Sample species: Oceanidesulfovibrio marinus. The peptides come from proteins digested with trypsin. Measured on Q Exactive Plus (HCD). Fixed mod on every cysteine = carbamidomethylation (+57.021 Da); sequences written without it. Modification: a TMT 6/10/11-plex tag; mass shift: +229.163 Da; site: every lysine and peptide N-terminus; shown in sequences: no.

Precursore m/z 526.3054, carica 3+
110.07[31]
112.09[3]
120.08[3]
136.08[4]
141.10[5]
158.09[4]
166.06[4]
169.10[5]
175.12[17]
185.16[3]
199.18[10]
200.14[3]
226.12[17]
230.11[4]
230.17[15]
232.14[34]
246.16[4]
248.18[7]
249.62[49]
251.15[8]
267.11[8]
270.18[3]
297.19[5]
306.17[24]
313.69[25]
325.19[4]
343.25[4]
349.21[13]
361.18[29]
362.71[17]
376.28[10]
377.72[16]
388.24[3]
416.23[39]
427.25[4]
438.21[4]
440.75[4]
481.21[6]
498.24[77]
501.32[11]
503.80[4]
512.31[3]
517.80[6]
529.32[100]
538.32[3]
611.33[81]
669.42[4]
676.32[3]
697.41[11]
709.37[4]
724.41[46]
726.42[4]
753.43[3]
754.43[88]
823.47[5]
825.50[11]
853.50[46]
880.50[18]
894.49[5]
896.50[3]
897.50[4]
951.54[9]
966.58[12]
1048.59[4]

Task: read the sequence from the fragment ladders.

Precursor neutral mass is 1575.894 Da (m/z 526.3054, charge state 3+).

From a start of water plus a proton (19.018), the y ions read from the C-terminal end:
y1 175.12: +156.10 = R
y2 232.14: +57.02 = G
y3 361.18: +129.04 = E
y4 498.24: +137.06 = H
y5 611.33: +113.09 = L/I
y6 724.41: +113.08 = L/I
y7 823.47: +99.06 = V
y8 880.50: +57.03 = G
y9 951.54: +71.04 = A
y10 1048.59: +97.05 = P
What is left from the last y ion to MH+: 528.31 = a mass that would fit L/I + W, after taking off the terminal +229.16

With a proton (1.007) as the starting point, the b ladder from the N-terminus reads:
b ion 416.23: +415.22 = a mass that would fit W, or A + D, or E + G, after taking off the terminal +229.16
b ion 529.32: +113.09 = L/I
b ion 697.41: +168.09 = a mass that would fit A + P
b ion 754.43: +57.02 = G
b ion 853.50: +99.07 = V
b ion 966.58: +113.08 = L/I

Combined: [415.22]LPAGVLLHEGR. These steps give only the mass of each gap. Each L may be isoleucine.

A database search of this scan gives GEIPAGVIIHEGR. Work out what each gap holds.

415.22 Da is (tmt)-GE, whose residues add up to 415.227.
Its calculated mass is 1575.894 Da, and the precursor gives 1575.894.

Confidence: almost certain
Peak assignments:
175.12: y1
232.14: y2
361.18: y3
498.24: y4
249.62: y4++
611.33: y5
306.17: y5++
724.41: y6
362.71: y6++
823.47: y7
880.50: y8
440.75: y8++
951.54: y9
1048.59: y10
416.23: b2
529.32: b3
697.41: b5
754.43: b6
853.50: b7
966.58: b8
158.09: y1-NH3
481.21: y4-NH3
388.24: a2
501.32: a3
669.42: a5
825.50: a7
141.10: int PA-CO
169.10: int PA
226.12: int PAG
251.15: int IH
267.11: int HE
270.18: int GVI
325.19: int PAGV
110.07: imm(H)
112.09: imm(R-NH3)
230.17: whole tag